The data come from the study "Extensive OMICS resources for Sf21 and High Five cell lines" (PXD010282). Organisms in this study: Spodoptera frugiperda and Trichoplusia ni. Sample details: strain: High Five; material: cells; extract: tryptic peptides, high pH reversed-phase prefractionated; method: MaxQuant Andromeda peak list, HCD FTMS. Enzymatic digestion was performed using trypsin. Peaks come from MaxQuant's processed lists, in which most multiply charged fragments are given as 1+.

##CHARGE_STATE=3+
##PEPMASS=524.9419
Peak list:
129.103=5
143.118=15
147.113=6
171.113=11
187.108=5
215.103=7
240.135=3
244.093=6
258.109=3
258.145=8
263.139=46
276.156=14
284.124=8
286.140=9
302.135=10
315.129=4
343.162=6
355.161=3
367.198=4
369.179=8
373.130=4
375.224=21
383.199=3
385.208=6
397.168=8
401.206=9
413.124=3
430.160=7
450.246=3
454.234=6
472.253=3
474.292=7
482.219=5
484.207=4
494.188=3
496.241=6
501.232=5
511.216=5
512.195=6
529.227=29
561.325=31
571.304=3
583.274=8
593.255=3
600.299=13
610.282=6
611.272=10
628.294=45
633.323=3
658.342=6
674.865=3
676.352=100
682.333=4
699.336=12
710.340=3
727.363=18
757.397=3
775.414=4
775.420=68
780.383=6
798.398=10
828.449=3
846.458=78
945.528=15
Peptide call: VDQEGVVAVDSVVEK
Match confidence: high
Not ruled out: none
PTMs: none | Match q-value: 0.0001 | Measured neutral mass: 1571.804 Da
Fragment matches: y1 (147.113); y2 (276.156); y3 (375.224); y4 (474.292); y5 (561.325); y6 (676.352); y7 (775.420); y8 (846.458); y9 (945.528); b2 (215.103); b3 (343.162); b5 (529.227); b6 (628.294); b7 (727.363); b8 (798.398); y1-H2O (129.103); y2-H2O (258.145); y6-H2O (658.342); y8-H2O (828.449); b5-H2O (511.216); b5-NH3 (512.195); b6-H2O (610.282); b6-NH3 (611.272); b7-NH3 (710.340); b8-H2O (780.383); a2 (187.108); a5 (501.232); a6 (600.299); int(VA-CO) (143.118); int(VA) (171.113); int(DQ) (244.093); int(QE) (258.109); int(VDS-H2O) (284.124); int(EGV) (286.140); int(VDS) (302.135); int(QEG) (315.129); int(EGVV) (385.208); int(VDSV) (401.206); int(DQEG) (430.160)